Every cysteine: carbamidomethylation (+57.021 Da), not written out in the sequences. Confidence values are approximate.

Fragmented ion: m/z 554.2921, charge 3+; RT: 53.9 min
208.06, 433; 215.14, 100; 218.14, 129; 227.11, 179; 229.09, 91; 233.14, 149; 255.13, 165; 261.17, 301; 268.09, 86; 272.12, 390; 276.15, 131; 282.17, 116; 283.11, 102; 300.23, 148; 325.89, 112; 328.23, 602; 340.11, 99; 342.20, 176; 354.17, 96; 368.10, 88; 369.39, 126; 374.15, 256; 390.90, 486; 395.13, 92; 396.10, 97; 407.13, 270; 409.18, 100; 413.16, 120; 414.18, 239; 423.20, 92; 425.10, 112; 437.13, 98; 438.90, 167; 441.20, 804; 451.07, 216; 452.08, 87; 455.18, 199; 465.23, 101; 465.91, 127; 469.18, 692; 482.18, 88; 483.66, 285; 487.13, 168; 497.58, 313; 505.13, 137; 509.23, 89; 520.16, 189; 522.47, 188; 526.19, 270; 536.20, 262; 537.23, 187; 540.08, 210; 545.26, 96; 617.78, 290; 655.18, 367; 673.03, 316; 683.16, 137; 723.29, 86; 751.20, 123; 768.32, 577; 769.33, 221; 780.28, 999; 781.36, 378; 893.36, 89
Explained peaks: y2 = 276.15, y3 = 407.13, y4 = 520.16, y5 = 683.16, y5^2 = 342.20, y6 = 780.28, y6^2 = 390.90, y7 = 893.36, b5 = 487.13, b7 = 655.18, b7^2 = 328.23, b8 = 768.32, b9^2 = 441.20, b8+i = 769.33, y6+i = 781.36
Possible identities:
- SGNIDPALIPYIMEK [0.99]
Mods: none | Theoretical neutral mass: 1659.8542 Da | Bond coverage: 8 of 14 | Protein: Acetate kinase (ackA, P37877) | Species: Bacillus subtilis | Residues whose order the peaks leave open: S1-D5, P6-A7, E14-K15

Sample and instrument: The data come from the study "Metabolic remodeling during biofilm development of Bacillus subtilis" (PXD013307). This one is from Bacillus subtilis subsp. subtilis NCIB 3610 = ATCC 6051 = DSM 10. Experimental condition: strain: NCIB 3610; material: pellicle biofilm cells; time: 32 h. Protein digestion was performed with trypsin. Ions fragmented via HCD. Fragment tolerance: 0.5 m/z.